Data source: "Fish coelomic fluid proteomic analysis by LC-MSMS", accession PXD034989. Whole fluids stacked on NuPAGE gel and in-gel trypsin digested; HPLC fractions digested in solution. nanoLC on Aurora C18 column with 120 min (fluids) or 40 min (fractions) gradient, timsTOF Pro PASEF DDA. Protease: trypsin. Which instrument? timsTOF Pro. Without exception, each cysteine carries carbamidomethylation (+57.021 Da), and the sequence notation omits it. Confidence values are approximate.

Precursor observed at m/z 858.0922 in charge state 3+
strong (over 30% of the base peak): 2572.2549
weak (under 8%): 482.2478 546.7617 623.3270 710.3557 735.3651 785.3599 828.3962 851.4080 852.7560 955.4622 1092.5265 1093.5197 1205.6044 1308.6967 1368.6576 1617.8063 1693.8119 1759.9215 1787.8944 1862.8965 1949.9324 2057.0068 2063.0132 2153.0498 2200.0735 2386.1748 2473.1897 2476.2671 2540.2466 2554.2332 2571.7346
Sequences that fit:
1. VSWHLSGLGSEVDIHGLYFEGNR: highly likely
Theoretical neutral mass: 2571.2506 Da | Mass error: +1.6 ppm | Share of listed intensity explained: 84% | Backbone bonds with an ion: 10 of 22 | Measured neutral mass: 2571.255 Da | Order taken from the database: G7-D13, G16-L17, Y18-R23
Peak assignments: precursor at 2572.25, y19 at 2063.01, y20 at 2200.07, y18 at 1949.93, y10 at 1205.60, y22 at 2473.19, b5 at 623.33, y8 at 955.46, y21 at 2386.17, y9^2 at 546.76, b15 at 1617.81, b6 at 710.36, y6 at 785.36, b17 at 1787.89, y17 at 1862.90, y9 at 1092.53